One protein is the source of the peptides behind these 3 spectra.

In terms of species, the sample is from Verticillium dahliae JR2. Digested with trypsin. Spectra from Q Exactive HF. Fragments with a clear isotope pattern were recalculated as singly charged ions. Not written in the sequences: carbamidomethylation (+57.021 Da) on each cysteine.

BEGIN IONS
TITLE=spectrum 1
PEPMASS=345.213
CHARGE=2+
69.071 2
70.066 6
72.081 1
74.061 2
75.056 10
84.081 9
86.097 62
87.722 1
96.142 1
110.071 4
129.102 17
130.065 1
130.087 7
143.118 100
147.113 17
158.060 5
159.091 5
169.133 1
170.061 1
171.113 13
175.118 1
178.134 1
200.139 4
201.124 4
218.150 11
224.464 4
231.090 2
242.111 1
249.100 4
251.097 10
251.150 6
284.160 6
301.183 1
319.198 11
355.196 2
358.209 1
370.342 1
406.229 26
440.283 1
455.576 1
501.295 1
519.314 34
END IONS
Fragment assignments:
a2	143.118
imm L/I	86.097
y5	519.314
y4	406.229
y1-18	129.102
y1	147.113
b2	171.113
y3	319.198
y2	218.150
imm K-17	84.081
y1-17	130.087
y2-17	201.124
y2-18	200.139
imm T	74.061
Leading candidate: GIISTAK
ID confidence: 99%

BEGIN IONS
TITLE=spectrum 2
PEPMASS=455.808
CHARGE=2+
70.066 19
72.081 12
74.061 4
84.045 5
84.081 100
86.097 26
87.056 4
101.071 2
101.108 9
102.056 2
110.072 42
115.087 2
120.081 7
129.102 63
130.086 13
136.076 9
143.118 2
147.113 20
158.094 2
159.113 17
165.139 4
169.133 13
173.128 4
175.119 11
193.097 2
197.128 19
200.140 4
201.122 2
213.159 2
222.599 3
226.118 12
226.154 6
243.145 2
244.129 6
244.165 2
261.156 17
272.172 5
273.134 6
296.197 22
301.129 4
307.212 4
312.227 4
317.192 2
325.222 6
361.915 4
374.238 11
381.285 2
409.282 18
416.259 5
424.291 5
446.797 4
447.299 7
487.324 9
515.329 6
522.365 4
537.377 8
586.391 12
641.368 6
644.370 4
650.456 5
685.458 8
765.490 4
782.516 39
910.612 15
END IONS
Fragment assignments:
imm K-17	84.081
y1-18	129.102
y7	782.516
imm L/I	86.097
internal PVV	296.197
y1	147.113
imm P	70.066
internal PVVI	409.282
y2	261.156
p	910.612
y1-17	130.086
y5	586.391
imm V	72.081
y3	374.238
y4	487.324
a1	101.108
y6	685.458
b5	537.377
p-17^2+	447.299
y2-17	244.129
b3	325.222
b2	226.154
b6	650.456
b4	424.291
internal VVI	312.227
b3-18	307.212
imm N	87.056
p-18^2+	446.797
internal PVVII	522.365
y7-17	765.490
y4^2+	244.165
y2-18	243.145
Leading candidate: KPVVIINK
ID confidence: 99%

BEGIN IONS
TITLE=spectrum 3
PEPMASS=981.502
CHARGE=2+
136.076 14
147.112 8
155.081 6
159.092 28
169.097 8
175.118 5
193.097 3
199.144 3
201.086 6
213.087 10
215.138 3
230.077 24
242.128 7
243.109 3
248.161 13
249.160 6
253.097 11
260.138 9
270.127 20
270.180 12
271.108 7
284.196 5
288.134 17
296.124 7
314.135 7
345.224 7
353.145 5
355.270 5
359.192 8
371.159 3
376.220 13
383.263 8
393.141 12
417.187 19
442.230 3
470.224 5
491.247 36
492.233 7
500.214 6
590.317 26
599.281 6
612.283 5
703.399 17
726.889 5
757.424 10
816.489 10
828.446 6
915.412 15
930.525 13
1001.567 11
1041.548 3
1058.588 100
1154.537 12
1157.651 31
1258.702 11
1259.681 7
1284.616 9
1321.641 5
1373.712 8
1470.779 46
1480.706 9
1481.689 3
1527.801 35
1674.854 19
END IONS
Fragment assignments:
y10	1058.588
y14	1470.779
y4	491.247
y15	1527.801
y11	1157.651
imm W	159.092
y5	590.317
b2-18	270.127
y16	1674.854
b3-18	417.187
b2	288.134
y6	703.399
y8	930.525
y3	376.220
y2	248.161
y9	1001.567
y12	1258.702
internal PD	213.087
y7	816.489
a2	260.138
y1	147.112
y3-17	359.192
y13	1373.712
internal PDT-18	296.124
b4	492.233
internal PDT	314.135
internal GP	155.081
y14-18^2+	726.889
internal PDTVG	470.224
y10-17	1041.548
internal GPDT	371.159
internal GAN	243.109
Leading candidate: WTFGPDTVGANLLVDQTK
ID confidence: 99%

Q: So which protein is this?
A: Elongation factor 2 (BJF96_g2398, A0A2J8CTE7).

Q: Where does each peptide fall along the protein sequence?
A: GIISTAK (44-50), KPVVIINK (154-161), WTFGPDTVGANLLVDQTK (635-652).

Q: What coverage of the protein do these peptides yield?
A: Residues covered: 33; residues in the protein: 844; coverage: 4%.